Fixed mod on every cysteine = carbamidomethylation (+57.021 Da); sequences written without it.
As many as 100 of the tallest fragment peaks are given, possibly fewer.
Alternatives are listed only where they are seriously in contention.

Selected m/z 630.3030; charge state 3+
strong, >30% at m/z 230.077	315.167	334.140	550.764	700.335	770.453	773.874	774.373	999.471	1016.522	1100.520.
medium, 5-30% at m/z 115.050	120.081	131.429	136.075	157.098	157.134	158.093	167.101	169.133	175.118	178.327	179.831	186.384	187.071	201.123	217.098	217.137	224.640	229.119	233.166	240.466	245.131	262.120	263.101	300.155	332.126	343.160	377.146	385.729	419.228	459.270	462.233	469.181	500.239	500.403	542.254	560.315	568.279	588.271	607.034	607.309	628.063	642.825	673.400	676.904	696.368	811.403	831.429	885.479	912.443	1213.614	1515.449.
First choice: GGDLFDAITSTN[Deamidated]KYTER - very high
Calculated mass: 1887.8850 Da | Error: +1.1 ppm | Share of listed intensity explained: 63% | Bonds covered: 13 of 16 | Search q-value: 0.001 | Protein's organism: Homo sapiens
Marked peaks: 115.050 = b2, 120.081 = Imm-F, 136.075 = Imm-Y, 158.093 = y1-17, 175.118 = y1, 187.071 = int DA, 201.123 = int DL-28, 229.119 = int DL, 230.077 = b3, 263.101 = int FD, 300.155 = int DAI, 315.167 = a4, 334.140 = int FDA, 343.160 = b4, 500.239 = y8^2+, 542.254 = y9-17^2+, 550.764 = y9^2+, 568.279 = y4, 607.309 = y10^2+, 642.825 = y11^2+, 696.368 = y5, 700.335 = y12^2+, 773.874 = y13^2+, 774.373 = y13^2+ M+1, 811.403 = y6, 912.443 = y7, 999.471 = y8, 1100.520 = y9, 1213.614 = y10

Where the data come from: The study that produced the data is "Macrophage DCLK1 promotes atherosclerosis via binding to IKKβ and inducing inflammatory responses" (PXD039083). Source organism: Homo sapiens. Lysates of 293T cells transfected with Flag-DCLK1 were immunoprecipitated with anti-Flag antibody or control IgG on Protein A+G agarose; LC-MS/MS on Q Exactive Plus. Recorded for this sample: strain: HEK293T; material: cell lysate immunoprecipitate; genotype: Flag-DCLK1 overexpression; extract: co-immunoprecipitation. The peptides result from digestion with trypsin. How were the spectra acquired? On Q Exactive Plus, using HCD.